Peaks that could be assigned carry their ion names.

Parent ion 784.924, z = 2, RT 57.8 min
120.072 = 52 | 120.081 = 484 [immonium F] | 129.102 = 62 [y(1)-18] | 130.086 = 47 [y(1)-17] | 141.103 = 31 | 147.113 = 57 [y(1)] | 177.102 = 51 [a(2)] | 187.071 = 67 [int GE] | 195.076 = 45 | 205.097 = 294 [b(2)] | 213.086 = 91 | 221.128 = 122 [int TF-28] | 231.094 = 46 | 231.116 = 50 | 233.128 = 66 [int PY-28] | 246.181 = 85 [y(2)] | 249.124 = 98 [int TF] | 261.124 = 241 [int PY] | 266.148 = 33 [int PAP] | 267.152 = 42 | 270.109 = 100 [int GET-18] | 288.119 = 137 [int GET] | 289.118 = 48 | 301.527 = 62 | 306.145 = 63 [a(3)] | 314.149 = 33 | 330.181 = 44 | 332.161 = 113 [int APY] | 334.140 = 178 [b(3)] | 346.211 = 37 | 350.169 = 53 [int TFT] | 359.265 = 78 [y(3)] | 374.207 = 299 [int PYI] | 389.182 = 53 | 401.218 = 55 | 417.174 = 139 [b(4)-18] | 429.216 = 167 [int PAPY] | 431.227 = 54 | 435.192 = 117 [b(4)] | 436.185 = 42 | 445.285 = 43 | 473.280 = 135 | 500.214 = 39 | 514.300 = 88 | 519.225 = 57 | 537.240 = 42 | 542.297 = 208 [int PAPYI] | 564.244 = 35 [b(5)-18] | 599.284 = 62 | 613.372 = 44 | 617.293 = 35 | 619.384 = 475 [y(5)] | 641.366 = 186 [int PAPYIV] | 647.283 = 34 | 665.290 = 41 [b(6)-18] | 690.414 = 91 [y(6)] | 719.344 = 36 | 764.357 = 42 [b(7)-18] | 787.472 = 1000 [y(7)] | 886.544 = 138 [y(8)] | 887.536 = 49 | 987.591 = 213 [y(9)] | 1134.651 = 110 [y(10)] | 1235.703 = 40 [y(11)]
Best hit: FGETFTVPAPYIVK [99%]
PTMs: none | Formula: C77H113N15O20 | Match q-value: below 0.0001 | Measured neutral mass: 1567.833 Da | Stretches of unproven order: F1-G2, P10-Y11

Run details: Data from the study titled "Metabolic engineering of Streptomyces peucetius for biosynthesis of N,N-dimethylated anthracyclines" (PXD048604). Species sampled: Streptomyces peucetius subsp. caesius. Proteins were proteolysed with trypsin. Precursors were fragmented using HCD; instrument: Q Exactive HF.